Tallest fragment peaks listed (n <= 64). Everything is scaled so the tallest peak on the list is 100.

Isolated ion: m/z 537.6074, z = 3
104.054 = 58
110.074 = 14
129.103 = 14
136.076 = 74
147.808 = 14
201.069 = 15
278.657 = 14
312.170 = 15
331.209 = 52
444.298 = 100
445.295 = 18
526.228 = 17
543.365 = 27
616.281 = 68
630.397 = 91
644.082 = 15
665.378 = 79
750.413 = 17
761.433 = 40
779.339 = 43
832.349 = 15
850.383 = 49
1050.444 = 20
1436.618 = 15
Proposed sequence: HSYLDYAMSVIVGR
P(correct): 99%
Mods: none; Chemical formula: C72H111N19O21S; Monoisotopic mass: 1609.7923 Da; Mass error: +5.0 ppm; Intensity explained: 74%; Backbone bonds with an ion: 7 of 13; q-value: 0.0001; Precursor neutral mass: 1609.800 Da; Order not shown by the fragments: H1-D5, V12-R14
Fragment annotation: y3 at 331.209; y4 at 444.298; y5 at 543.365; y6 at 630.397; y7 at 761.433; b5 at 616.281; b6 at 779.339; b7 at 850.383; b7-H2O at 832.349; b9-H2O at 1050.444; imm(M) at 104.054; imm(H) at 110.074; imm(Y) at 136.076

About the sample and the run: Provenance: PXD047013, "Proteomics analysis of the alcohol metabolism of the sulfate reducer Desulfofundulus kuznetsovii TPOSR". The sample was obtained from Desulfofundulus sp. TPOSR. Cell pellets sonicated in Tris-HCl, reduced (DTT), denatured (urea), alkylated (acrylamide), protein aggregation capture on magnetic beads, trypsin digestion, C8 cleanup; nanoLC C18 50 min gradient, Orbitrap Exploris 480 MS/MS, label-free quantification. Conditions of this sample: strain: TPOSR (DSM 110707); genome: GCF_011393055.1; material: cells; treatment: lactate (20 mM) as electron donor; time: mid-exponential phase. The digesting enzyme was trypsin. Recorded with HCD fragmentation (instrument: Orbitrap Exploris 480).